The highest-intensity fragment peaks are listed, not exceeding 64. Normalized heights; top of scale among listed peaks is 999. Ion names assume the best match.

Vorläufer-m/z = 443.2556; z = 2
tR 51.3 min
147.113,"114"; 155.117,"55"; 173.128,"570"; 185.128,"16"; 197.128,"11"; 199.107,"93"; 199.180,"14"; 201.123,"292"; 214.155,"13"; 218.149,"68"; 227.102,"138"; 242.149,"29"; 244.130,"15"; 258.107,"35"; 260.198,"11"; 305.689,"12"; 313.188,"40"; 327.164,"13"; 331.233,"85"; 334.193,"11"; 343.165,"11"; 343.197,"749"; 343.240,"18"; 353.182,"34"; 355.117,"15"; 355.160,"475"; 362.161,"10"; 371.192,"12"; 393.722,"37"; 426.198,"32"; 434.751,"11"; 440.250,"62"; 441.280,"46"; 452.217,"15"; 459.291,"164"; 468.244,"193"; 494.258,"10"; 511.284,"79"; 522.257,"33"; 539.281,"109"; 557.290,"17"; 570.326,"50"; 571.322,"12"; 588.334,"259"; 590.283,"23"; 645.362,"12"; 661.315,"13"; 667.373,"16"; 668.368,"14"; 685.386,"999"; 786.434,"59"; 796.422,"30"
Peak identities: 685.386: y6+, 343.197: y6++, 173.128: a2+, 355.160: internal PEQ, 201.123: b2+, 588.334: y5+, 468.244: internal PEQL, 459.291: y4+, 227.102: internal PE, 147.113: y1+, 539.281: internal PEQLA, 199.107: internal TP, 331.233: y3+, 218.149: y2+, 786.434: y7+, 570.326: y5-H2O+, 441.280: y4-H2O+, 313.188: internal QLA, 393.722: y7++, 258.107: internal EQ, 353.182: internal EQL-H2O, 242.149: internal QL, 667.373: y6-H2O+, 185.128: internal LA, 214.155: internal QL-CO, 371.192: internal EQL, 334.193: y6-H2O++
Matches:
- VTPEQLAK (prob. 99%)
Formula: C39H68N10O13 | Calculated monoisotopic mass: 884.4967 Da | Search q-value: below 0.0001 | Observed mass: 884.497 Da | Residues whose order the peaks leave open: none

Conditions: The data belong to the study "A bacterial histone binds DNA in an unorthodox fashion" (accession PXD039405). Digestion protease: trypsin. Spectra were acquired by HCD fragmentation.